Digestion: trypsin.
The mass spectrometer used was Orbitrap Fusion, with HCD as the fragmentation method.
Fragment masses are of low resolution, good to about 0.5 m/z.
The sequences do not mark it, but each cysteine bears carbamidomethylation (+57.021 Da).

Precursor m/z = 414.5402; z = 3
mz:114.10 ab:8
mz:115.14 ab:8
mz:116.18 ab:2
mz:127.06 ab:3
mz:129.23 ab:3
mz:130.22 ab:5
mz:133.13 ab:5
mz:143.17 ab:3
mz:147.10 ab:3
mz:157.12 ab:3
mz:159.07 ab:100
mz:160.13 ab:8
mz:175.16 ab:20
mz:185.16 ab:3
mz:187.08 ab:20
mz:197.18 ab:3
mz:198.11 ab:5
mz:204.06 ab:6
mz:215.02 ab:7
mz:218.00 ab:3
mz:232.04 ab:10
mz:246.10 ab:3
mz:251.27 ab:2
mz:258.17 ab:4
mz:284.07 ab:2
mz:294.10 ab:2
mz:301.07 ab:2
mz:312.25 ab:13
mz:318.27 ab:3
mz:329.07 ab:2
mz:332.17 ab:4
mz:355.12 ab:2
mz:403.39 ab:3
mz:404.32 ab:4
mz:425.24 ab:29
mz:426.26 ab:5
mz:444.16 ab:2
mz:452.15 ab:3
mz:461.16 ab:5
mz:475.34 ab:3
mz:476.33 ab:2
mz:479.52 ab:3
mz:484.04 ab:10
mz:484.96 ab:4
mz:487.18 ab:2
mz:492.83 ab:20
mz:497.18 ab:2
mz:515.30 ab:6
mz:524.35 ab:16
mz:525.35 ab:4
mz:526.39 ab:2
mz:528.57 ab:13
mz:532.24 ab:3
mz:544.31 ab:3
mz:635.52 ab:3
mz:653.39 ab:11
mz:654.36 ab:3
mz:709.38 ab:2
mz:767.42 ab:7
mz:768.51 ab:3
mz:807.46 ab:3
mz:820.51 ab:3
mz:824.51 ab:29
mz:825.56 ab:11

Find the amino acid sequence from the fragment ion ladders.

The neutral mass of the precursor (m/z 414.5402, 3+) is 1240.599 Da.

y-ion ladder, read starting at the C-terminus, from H2O plus a proton (19.018):
y1 175.16: +156.14 = R
y2 312.25: +137.09 = H
y3 425.24: +112.99 = L/I
y4 524.35: +99.11 = V
y5 653.39: +129.04 = E
y6 767.42: +114.03 = N
y7 824.51: +57.09 = G
Beyond the last y ion, up to the whole peptide (MH+): 417.10 = a gap of unknown composition

b ladder (N-terminus first), start = proton (1.007):
b? 187.08: +186.07 = maybe W, or A + D, or E + G, or S + V; order not shown
b? 258.17: +71.09 = A
b? 475.34: +217.17 = maybe C(+57.02) + G; order not shown

b 258.17 plus y 824.51 differs from the neutral mass plus two protons by 159.93 = C(+57.02)

The steps fix [gap 186.07]ACGNEVLHR, where a mass stands for residues that they leave open. Any L could be I.

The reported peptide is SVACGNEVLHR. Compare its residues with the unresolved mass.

SV accounts for the 186.07 gap (calc. 186.100).
Whole peptide: calculated 1240.598 Da, measured 1240.599.

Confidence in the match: 0.99
Ion assignments:
a2	159.07
y1	175.16
b2	187.08
b3	258.17
y2	312.25
y3	425.24
y3 M+1	426.26
b5	475.34
y8++	492.83
y4	524.35
y4 M+1	525.35
y9++	528.57
y5	653.39
y5 M+1	654.36
y6	767.42
y6 M+1	768.51
y7	824.51
y7 M+1	825.56